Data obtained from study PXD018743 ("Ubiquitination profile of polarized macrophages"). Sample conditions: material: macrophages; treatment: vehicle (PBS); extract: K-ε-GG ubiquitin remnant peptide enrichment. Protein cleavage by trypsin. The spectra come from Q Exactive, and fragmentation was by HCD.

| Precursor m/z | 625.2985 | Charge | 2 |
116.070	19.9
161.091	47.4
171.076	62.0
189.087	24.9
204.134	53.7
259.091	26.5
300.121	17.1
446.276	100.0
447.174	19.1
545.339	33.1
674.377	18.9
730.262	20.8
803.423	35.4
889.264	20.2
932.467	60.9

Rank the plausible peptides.
STEEEEVK(gg)GK, secure, 98%

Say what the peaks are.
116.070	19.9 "?"
161.091	47.4 "a2"
171.076	62.0 "b2-H2O"
189.087	24.9 "b2"
204.134	53.7 "y2"
259.091	26.5 "int(EE)"
300.121	17.1 "b3-H2O"
446.276	100.0 "y3"
447.174	19.1 "b4"
545.339	33.1 "y4"
674.377	18.9 "y5"
730.262	20.8 "?"
803.423	35.4 "y6"
889.264	20.2 "?"
932.467	60.9 "y7"

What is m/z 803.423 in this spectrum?
The annotation at m/z 803.423 is y6, which stands for the last 6 residues (EEVKGK), charge 1+.

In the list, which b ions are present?
b2 and b4.

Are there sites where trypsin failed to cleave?
The peptide contains none.

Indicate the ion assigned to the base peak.
Assignment for m/z 446.276: y3, i.e. the last 3 residues (KGK), charge 1+.